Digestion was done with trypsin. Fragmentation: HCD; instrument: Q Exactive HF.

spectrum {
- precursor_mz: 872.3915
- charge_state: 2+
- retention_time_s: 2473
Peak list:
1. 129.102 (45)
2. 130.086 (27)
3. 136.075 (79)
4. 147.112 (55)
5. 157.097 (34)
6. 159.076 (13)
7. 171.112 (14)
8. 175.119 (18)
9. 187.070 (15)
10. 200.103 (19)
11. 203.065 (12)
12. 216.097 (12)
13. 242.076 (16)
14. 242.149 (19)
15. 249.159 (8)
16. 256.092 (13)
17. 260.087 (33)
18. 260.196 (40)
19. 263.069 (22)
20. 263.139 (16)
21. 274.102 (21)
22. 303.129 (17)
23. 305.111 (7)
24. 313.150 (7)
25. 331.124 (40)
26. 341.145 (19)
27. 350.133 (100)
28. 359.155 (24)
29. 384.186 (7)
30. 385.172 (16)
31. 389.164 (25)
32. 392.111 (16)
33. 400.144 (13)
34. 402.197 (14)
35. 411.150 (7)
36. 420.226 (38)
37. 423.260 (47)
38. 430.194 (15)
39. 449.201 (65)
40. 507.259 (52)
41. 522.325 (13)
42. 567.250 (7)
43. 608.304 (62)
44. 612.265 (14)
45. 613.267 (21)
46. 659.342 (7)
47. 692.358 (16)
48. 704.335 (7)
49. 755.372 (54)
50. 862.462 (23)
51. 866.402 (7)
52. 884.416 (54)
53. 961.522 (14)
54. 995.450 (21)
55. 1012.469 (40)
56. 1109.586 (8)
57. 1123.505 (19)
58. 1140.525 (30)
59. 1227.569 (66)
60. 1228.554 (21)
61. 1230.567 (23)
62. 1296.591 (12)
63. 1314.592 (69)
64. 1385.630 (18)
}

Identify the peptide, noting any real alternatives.
#1 VGSDASSQQEFTSC[Carbamidomethyl]LK, probability 99%

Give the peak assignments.
147.11 = y(1), 260.20 = y(2), 420.23 = y(3), 507.26 = y(4), 608.30 = y(5), 755.37 = y(6), 884.42 = y(7), 1012.47 = y(8), 1140.53 = y(9), 1227.57 = y(10), 1314.59 = y(11), 1385.63 = y(12), 157.10 = b(2), 359.16 = b(4), 430.19 = b(5), 130.09 = y(1)-NH3, 866.40 = y(7)-H2O, 995.45 = y(8)-NH3, 1123.51 = y(9)-NH3, 1296.59 = y(11)-H2O, 341.15 = b(4)-H2O, 129.10 = a(2), 402.20 = a(5), 159.08 = internal AS, 187.07 = internal DA, 203.07 = internal SD, 216.10 = internal SQ, 242.08 = internal GSD-H2O, 256.09 = internal SDA-H2O, 260.09 = internal GSD, 274.10 = internal SDA, 303.13 = internal SSQ, 331.12 = internal GSDA

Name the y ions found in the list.
y1, y2, y3, y4, y5, y6, y7, y8, y9, y10, y11 and y12.

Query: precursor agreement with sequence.
The theoretical value, m/z 872.3963, yields a relative error of -5.5 ppm.

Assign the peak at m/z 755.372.
m/z 755.372: y(6), the last 6 residues (FTSCLK), charge 1+.